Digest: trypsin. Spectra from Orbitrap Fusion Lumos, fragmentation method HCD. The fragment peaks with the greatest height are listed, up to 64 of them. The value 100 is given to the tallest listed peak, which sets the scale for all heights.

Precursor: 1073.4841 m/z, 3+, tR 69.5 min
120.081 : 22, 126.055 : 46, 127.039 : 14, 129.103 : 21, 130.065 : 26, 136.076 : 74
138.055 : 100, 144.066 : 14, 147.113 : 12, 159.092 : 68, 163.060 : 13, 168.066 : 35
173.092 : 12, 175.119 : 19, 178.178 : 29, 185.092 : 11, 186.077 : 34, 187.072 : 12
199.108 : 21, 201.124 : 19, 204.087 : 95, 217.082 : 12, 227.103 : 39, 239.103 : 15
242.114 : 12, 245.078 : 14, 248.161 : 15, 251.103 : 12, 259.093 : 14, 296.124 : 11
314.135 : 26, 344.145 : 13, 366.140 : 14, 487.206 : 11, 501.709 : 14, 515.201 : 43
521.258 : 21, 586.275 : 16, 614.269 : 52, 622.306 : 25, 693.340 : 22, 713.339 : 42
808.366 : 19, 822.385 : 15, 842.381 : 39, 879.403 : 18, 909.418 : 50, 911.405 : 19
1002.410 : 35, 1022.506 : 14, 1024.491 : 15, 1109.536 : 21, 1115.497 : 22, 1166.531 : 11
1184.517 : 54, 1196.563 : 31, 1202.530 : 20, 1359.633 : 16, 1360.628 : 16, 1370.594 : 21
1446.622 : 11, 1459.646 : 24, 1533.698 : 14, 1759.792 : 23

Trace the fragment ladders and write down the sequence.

From precursor m/z 1073.4841 and charge 3+, the neutral mass comes to 3217.430 Da.

Stepping through the y ions from the C-terminus, beginning from water plus a proton (19.018):
y1 147.113: +128.095 = K
y2 248.161: +101.048 = T
y? 521.258: +273.097 = a gap that may be C(+57.02) + L/I, or S + W (this step gives no order)
y? 622.306: +101.048 = T
y? 693.340: +71.034 = A
y? 822.385: +129.045 = E
y? 909.418: +87.033 = S
y? 1022.506: +113.088 = L/I
y? 1109.536: +87.030 = S
y? 1196.563: +87.027 = S
y? 1359.633: +163.070 = Y
y? 1533.698: +174.065 = a gap consistent with S + S
y? 1759.792: +226.094 = a gap that may be E + P (this step gives no order)
From the final y ion to the whole peptide (MH+): 1458.65 = a stretch that the mass alone does not identify

In the b series, reading runs from the N-terminus and begins at a proton (1.007):
b? 515.201: +514.194 = a stretch that the mass alone does not identify
b? 614.269: +99.068 = V
b? 713.339: +99.070 = V
b? 842.381: +129.042 = E
b? 1002.410: +160.029 = C(+57.02)
b? 1115.497: +113.087 = L/I
b? 1202.530: +87.033 = S
b? 1459.646: +257.116 = a gap that may be A + W, or E + Q (this step gives no order)

Combined: [gap 514.194]VVEC(cam)LS[gap 257.116][gap 226.094][gap 174.065]YSSLSEAT[gap 273.097]TK. These steps give only the mass of each gap. Mass does not tell L from I, so L stands for either.

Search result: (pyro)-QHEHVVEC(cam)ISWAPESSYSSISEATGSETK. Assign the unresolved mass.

- (pyro)-QHEH: calculated 514.192, observed 514.194
- WA: calculated 257.116, observed 257.116
- PE: calculated 226.095, observed 226.094
- SS: calculated 174.064, observed 174.065
- GSE: calculated 273.096, observed 273.097
Calculated mass 3217.415 Da; observed 3217.430 Da.

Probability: 99%
Explained peaks:
y1-18: 129.103
immonium Y: 136.076
y1: 147.113
immonium W: 159.092
int AT: 173.092
int PE-28: 199.108
int IS: 201.124
int ES: 217.082
int PE: 227.103
y2: 248.161
int SY: 251.103
int PES-18: 296.124
int PES: 314.135
a4: 487.206
b8(2+): 501.709
b4: 515.201
y5: 521.258
a5: 586.275
b5: 614.269
y6: 622.306
y7: 693.340
b6: 713.339
y8: 822.385
b7: 842.381
y9: 909.418
b8: 1002.410
y10: 1022.506
y11: 1109.536
b9: 1115.497
b10-18: 1184.517
y12: 1196.563
b10: 1202.530
y13: 1359.633
y13 13C: 1360.628
b11-18: 1370.594
b12: 1459.646
y15: 1533.698
y17: 1759.792